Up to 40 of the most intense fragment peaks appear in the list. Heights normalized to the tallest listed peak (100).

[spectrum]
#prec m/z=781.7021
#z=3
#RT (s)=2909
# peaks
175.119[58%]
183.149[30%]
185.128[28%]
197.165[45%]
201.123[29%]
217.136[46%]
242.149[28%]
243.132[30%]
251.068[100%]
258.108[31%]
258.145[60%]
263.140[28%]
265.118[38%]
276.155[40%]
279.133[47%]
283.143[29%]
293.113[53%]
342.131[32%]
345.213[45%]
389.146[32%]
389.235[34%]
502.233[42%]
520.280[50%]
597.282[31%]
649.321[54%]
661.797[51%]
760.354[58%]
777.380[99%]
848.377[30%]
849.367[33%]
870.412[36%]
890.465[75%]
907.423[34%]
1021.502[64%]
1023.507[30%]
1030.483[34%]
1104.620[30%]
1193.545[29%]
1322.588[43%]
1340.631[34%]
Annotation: 242.149 (int. IQ); 243.132 (int. IE); 258.108 (int. QE); 258.145 (y(2)-H2O); 265.118 (int. YT); 276.155 (y(2)); 293.113 (int. EY); 389.146 (int. QEM); 389.235 (y(3)); 502.233 (int. EMIQ); 520.280 (y(4)); 597.282 (b(9) 2+); 649.321 (y(5)); 661.797 (b(10) 2+); 760.354 (y(6)-NH3); 777.380 (y(6)); 890.465 (y(7)); 1021.502 (y(8)); 1030.483 (b(8)); 1193.545 (b(9)); 1322.588 (b(10))
Peptide call: LKEEHYTEYEMIQEMIEK [98%]
PTMs: none; Chemical formula: C103H159N23O35S2; Calculated monoisotopic mass: 2342.0810 Da; Error: +1.5 ppm; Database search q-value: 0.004

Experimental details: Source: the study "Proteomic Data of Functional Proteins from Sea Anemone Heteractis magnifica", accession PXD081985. Proteins of the sea anemone Heteractis magnifica tentacle and column were profiled by integrating transcriptome and shotgun proteomics to catalogue venom and functional protein families. This deposit holds tissue proteome runs; the tissues were compared descriptively. Digestion was done with trypsin. Fragment spectra were generated by HCD and measured on Q Exactive.